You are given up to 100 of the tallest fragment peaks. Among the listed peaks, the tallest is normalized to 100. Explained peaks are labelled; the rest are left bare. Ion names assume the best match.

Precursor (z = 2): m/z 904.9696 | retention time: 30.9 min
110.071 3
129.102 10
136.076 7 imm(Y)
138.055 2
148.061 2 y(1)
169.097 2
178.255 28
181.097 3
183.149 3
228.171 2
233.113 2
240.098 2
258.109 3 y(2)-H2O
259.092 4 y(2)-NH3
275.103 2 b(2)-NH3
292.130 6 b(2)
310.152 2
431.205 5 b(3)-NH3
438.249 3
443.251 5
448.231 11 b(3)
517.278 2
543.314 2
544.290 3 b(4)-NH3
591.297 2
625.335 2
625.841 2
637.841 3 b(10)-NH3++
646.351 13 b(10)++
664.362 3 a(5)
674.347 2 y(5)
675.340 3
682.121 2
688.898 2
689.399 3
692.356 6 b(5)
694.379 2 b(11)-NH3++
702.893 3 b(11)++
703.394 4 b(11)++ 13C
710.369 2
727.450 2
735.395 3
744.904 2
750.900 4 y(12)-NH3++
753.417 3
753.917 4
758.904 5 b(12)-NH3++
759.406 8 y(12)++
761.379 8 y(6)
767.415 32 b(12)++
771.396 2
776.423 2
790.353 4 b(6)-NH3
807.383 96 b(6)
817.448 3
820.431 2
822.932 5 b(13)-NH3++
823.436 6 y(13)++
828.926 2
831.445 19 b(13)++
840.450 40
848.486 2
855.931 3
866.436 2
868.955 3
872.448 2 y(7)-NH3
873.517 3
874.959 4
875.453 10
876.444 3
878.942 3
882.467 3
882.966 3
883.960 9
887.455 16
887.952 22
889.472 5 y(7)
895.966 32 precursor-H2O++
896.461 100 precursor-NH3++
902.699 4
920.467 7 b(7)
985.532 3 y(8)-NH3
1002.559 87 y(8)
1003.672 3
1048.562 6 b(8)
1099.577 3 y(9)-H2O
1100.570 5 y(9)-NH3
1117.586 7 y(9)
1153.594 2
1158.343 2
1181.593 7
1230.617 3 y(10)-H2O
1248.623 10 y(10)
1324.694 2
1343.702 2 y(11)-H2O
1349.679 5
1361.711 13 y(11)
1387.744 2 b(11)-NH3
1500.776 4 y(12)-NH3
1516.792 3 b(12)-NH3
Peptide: YQRLMDIKSRLEQE, 99%
Molecular formula: C77H129N23O25S; Calculated mass: 1807.9251 Da; Error: -0.2 ppm; Intensity explained: 68%; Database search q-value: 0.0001; Source protein: Keratin, type I cytoskeletal 19 (KRT19, P08727); Species: Homo sapiens; Residues whose order the peaks leave open: none

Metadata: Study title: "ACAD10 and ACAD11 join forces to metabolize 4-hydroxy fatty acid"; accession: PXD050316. Derived from Homo sapiens. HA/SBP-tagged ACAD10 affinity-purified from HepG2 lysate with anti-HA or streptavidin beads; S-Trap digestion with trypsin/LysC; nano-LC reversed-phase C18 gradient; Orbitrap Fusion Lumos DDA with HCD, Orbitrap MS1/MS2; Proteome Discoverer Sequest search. Sample details: material: cell lysate affinity pull-down; extract: anti-HA pull-down. MS/MS on Orbitrap Fusion Lumos, fragmentation by HCD.